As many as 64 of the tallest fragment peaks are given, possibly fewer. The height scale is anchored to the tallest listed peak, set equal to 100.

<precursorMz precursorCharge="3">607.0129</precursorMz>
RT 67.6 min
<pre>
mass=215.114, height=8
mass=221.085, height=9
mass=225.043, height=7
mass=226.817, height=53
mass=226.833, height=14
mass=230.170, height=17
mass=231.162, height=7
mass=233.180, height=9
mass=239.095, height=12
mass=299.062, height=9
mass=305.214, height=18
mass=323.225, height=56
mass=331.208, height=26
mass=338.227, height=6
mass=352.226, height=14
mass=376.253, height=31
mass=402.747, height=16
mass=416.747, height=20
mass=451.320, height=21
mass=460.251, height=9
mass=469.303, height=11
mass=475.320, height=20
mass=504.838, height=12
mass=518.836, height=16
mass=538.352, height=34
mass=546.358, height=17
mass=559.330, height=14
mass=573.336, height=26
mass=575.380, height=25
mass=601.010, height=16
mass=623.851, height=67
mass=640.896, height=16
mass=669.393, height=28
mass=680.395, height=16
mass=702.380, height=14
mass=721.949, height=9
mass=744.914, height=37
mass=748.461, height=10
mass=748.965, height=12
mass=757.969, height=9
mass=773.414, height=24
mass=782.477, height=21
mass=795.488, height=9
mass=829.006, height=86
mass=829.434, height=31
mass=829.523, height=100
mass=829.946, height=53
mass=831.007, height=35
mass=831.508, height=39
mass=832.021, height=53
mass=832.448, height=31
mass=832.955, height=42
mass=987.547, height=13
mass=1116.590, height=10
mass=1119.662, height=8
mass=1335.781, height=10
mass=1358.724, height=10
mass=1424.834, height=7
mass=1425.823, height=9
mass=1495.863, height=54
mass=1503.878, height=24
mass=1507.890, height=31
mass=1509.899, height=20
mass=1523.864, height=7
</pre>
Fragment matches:
m/z 331.208: y3+ +VGR
m/z 460.251: y4+ +E
m/z 573.336: y5+ +I
m/z 702.380: y6+ +E
m/z 773.414: y7+ +A
m/z 987.547: y9+ +IT
m/z 1116.590: y10+ +E
m/z 1358.724: y12+ +IE
m/z 231.162: b1++ +[TMTpro]-R
m/z 352.226: b3++ +IE
m/z 416.747: b4++ +E
m/z 559.330: b7++ +ITA
m/z 623.851: b8++ +E
m/z 680.395: b9++ +I
m/z 744.914: b10++ +E
m/z 215.114: y2-NH3+
m/z 601.010: precursor-H2O+++
m/z 305.214: whole tag
Best hit: [TMTpro]-RIEEITAEIEVGR [99%]
PTMs: a TMTpro tag on the N-terminus; Chemical formula: C72[13C]7H136N20[15N]2O26; Monoisotopic mass: 1818.0172 Da; Share of listed intensity explained: 23%; Backbone bonds with an ion: 8 of 12; Precursor neutral mass: 1818.017 Da; Stretches of unproven order: I2-E3, I5-T6, V11-R13

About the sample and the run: Proteins were cut into peptides with trypsin. Measurements were performed with Orbitrap Fusion Lumos as the instrument.